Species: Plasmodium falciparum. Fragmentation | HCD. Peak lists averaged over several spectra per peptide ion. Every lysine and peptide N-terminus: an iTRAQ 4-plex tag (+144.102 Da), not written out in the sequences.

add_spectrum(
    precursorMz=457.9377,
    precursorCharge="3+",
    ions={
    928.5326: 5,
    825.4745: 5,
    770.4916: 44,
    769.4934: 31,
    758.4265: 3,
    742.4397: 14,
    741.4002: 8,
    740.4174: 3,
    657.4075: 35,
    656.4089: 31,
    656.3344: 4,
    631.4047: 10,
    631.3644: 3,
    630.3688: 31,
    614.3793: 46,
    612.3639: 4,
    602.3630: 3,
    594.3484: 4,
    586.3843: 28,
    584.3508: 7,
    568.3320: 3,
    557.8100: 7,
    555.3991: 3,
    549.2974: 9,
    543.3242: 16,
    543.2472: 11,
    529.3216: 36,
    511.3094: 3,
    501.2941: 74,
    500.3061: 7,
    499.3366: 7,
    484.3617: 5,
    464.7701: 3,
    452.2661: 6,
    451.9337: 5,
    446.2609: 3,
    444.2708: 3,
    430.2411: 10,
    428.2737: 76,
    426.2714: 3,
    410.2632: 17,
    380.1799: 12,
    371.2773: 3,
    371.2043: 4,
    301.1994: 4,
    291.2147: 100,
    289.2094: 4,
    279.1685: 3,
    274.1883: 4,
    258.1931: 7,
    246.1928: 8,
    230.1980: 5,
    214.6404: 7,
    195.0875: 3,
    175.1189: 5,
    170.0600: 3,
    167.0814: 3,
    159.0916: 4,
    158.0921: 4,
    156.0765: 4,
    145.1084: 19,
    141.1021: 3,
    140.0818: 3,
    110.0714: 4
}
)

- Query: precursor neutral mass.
  Neutral mass = 3 × (m/z − 1.00728) = 1370.791 Da.

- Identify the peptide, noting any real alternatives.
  {"LWGLQTTHK": "high"}

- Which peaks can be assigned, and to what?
  291.2147 [y1], 428.2737 [y2], 214.6404 [y2 2+], 529.3216 [y3], 630.3688 [y4], 758.4265 [y5], 928.5326 [y7], 464.7701 [y7 2+], 557.8100 [y8 2+], 258.1931 [b1], 444.2708 [b2], 501.2941 [b3], 614.3793 [b4], 742.4397 [b5], 274.1883 [y1-NH3], 410.2632 [y2-H2O], 511.3094 [y3-H2O], 612.3639 [y4-H2O], 740.4174 [y5-H2O], 741.4002 [y5-NH3], 371.2043 [y5-NH3 2+], 549.2974 [y8-NH3 2+], 825.4745 [b6-H2O], 230.1980 [a1], 586.3843 [a4], 451.9337 [parent-H2O 3+], 452.2661 [parent-NH3 3+], 110.0714 [imm. H], 159.0916 [imm. W], 145.1084 [intact tag], 631.3644 [y4 isotope]

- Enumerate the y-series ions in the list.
  y1, y2, y3, y4, y5, y7 and y8.